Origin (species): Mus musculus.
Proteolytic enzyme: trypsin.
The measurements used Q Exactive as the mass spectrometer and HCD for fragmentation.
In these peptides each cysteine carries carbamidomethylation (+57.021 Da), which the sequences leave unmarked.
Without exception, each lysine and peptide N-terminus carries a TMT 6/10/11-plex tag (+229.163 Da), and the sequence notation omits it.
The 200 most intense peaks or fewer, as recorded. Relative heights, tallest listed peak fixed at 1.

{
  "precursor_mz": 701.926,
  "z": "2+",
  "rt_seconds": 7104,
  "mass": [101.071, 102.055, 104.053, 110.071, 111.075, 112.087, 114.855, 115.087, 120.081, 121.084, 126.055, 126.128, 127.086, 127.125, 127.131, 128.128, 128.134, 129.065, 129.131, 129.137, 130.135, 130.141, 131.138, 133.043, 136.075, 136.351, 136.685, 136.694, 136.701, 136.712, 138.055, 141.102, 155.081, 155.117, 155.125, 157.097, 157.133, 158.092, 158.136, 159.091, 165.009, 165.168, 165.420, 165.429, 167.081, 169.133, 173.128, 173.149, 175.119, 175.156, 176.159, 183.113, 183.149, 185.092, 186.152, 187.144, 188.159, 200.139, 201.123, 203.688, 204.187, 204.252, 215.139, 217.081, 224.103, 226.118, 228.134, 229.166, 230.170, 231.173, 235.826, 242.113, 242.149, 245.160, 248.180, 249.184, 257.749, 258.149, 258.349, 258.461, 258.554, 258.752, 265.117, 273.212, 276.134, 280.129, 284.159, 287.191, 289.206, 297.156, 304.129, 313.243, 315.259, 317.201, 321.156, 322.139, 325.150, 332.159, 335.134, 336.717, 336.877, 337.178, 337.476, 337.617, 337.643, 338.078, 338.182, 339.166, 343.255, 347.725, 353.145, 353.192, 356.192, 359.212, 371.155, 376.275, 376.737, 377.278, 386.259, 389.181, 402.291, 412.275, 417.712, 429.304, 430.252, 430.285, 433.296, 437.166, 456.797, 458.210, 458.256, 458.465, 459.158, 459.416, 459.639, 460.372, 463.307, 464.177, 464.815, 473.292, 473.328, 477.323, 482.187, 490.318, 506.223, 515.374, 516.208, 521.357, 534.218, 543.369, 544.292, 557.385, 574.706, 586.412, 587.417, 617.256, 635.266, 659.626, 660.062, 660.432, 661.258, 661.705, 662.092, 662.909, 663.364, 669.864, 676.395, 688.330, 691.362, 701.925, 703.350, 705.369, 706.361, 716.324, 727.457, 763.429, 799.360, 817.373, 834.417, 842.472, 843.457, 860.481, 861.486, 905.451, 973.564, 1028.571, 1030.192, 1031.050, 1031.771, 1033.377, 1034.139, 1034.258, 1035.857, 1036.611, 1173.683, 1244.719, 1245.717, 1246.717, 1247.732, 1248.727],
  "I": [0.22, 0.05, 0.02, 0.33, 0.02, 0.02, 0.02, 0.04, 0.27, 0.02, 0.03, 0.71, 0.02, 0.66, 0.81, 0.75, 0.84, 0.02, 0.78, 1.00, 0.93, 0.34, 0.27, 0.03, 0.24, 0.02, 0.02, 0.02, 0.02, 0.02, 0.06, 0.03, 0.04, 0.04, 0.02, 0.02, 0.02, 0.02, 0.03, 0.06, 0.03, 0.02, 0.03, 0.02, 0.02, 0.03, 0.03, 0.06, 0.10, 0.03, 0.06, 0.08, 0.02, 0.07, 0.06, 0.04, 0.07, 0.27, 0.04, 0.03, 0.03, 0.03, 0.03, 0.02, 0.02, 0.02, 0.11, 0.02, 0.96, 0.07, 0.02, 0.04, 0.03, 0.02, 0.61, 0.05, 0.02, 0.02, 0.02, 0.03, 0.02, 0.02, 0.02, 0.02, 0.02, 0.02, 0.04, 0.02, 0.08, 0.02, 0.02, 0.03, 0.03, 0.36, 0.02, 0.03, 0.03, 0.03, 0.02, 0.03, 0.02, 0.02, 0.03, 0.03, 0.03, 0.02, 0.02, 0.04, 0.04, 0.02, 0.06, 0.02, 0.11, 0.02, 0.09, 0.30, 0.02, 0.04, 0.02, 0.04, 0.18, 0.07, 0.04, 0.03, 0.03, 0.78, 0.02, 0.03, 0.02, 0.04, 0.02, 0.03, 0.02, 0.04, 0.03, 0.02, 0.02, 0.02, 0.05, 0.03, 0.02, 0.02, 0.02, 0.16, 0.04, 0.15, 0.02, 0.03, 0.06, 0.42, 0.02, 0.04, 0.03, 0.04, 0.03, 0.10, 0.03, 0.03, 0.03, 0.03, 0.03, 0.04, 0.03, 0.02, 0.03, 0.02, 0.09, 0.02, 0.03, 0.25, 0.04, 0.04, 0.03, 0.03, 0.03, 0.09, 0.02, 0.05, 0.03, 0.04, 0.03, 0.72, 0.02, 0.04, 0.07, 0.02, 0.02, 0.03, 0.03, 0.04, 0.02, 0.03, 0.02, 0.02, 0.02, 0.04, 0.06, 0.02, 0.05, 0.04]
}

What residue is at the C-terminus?
K = lysine.

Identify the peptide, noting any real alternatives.
SLIPSWNK [0.99]

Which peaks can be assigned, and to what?
tag reporter 129.137 | cleaved tag 230.170 | tag reporter 130.135 | tag reporter 128.134 | tag reporter 127.131 | tag reporter 129.131 | b2 430.285 | tag reporter 128.128 | y5 860.481 | tag reporter 126.128 | tag reporter 127.125 | b3 543.369 | b1 317.201 | tag reporter 130.141 | y1 376.275 | tag reporter 131.138 | p(2+) 701.925 | a2 402.291 | y2 490.318 | a3 515.374 | y4 763.429 | y3 676.395 | a1 289.206 | b2-18 412.275 | y6 973.564 | cleaved tag iso1 231.173 | imm(W) 159.091 | y1 iso1 377.278 | y5-18 842.472 | y2-17 473.292 | b5 727.457 | y5-17 843.457 | y5 iso1 861.486

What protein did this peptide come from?
Prolyl 3-hydroxylase OGFOD1 (Ogfod1, Q3U0K8), residues 199 to 206.